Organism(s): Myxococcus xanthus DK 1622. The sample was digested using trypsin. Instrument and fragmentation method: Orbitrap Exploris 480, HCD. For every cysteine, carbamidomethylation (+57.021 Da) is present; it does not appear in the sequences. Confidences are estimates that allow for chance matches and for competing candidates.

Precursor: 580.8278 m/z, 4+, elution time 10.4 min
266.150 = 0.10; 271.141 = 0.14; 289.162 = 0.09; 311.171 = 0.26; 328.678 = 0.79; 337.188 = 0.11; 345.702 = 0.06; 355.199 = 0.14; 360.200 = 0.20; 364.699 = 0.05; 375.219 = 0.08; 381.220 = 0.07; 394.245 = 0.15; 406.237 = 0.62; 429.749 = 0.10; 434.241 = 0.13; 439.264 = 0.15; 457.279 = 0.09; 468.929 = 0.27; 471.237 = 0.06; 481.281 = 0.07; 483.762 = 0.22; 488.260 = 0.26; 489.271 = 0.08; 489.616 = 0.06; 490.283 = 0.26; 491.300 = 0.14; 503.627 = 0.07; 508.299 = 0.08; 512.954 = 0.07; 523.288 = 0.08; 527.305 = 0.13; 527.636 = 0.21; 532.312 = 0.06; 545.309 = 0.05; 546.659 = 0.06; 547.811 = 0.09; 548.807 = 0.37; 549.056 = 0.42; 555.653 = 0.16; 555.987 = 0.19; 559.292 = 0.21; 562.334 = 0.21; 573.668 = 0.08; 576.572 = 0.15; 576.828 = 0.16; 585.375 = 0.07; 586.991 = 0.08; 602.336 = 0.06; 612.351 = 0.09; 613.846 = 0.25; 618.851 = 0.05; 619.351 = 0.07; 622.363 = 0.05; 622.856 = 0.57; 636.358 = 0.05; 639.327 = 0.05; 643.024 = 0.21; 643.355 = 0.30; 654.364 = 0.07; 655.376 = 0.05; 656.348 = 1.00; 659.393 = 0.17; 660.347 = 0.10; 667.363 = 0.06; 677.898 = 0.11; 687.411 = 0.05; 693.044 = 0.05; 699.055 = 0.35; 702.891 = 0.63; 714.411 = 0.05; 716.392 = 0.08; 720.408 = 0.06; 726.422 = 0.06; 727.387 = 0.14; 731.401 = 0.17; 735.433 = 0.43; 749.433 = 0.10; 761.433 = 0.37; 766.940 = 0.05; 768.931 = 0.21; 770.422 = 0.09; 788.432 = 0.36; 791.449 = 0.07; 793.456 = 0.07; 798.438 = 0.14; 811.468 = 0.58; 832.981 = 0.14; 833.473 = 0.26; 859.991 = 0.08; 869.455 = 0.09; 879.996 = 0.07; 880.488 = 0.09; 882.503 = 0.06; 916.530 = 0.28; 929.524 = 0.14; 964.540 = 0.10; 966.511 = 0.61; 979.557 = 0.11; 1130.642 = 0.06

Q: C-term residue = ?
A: That is arginine (R).

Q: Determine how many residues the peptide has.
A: A total of 25 residues.

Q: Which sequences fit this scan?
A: KPPAPAPEKPAAAKPAAAPAQAGGR
Est. probability: 0.99

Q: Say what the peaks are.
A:
656.348,y_7
328.678,y_7²⁺
702.891,y_16²⁺
966.511,y_11
549.056,y_24⁴⁺ 13C
548.807,y_24⁴⁺
788.432,b_8
699.055,y_23³⁺
643.355,y_21³⁺ 13C
916.530,b_9
468.929,y_16³⁺
311.171,int. PAAA
488.260,y_5
613.846,b_13²⁺
483.762,y_11²⁺
559.292,y_6
562.334,b_6
643.024,y_21³⁺
360.200,y_4
555.987,b_18³⁺ 13C
659.393,b_7
731.401,y_24³⁺
555.653,b_18³⁺
576.572,precursor-NH3⁴⁺
439.264,int. PAAAK
394.245,b_4
355.199,int. PEK
832.981,b_18²⁺
727.387,y_8
271.141,int. AQA
491.300,b_5
434.241,int. PPAPA
337.188,int. PAPA
677.898,b_14²⁺
266.150,int. PPA
289.162,y_3
869.455,y_10
770.422,b_8-H2O
547.811,y_12²⁺
523.288,int. PAPEK
586.991,y_19³⁺
508.299,b_16³⁺
879.996,y_19²⁺
654.364,y_15²⁺
619.351,y_14²⁺ 13C
726.422,b_15²⁺
471.237,y_5-NH3
618.851,y_14²⁺
545.309,b_6-NH3
766.940,y_17²⁺
639.327,y_7-NH3